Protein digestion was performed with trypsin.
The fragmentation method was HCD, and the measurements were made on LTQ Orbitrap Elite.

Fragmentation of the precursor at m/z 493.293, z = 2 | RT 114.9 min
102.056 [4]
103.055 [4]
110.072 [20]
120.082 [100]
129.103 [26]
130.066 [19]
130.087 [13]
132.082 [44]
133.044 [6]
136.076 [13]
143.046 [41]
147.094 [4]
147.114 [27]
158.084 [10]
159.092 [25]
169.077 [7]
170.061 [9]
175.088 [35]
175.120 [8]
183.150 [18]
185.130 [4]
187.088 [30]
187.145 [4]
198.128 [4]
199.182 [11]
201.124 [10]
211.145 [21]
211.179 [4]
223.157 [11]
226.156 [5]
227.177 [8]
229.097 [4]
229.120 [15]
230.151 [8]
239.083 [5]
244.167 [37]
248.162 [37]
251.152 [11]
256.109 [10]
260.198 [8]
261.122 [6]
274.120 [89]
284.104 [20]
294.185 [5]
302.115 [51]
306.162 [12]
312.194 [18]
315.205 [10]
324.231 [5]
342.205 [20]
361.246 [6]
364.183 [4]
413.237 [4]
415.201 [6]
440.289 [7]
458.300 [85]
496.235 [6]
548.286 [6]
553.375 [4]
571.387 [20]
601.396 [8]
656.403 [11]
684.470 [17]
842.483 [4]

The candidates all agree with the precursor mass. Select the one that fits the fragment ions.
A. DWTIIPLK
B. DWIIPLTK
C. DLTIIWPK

Candidate B. Ion types: b and y; matched: 4 for A, 8 for B and 4 for C.

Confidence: very high
Peaks accounted for: a2 (274.120); y4 (458.300); b2 (302.115); y2 (248.162); y1 (147.114); y1-18 (129.103); imm. W (159.092); y5 (571.387); b2-18 (284.104); internal PLT (312.194); y6 (684.470); y1-17 (130.087); y2-18 (230.151); y4-18 (440.289); b3 (415.201); y3 (361.246); internal PLT-18 (294.185); internal IIP (324.231); y5-18 (553.375)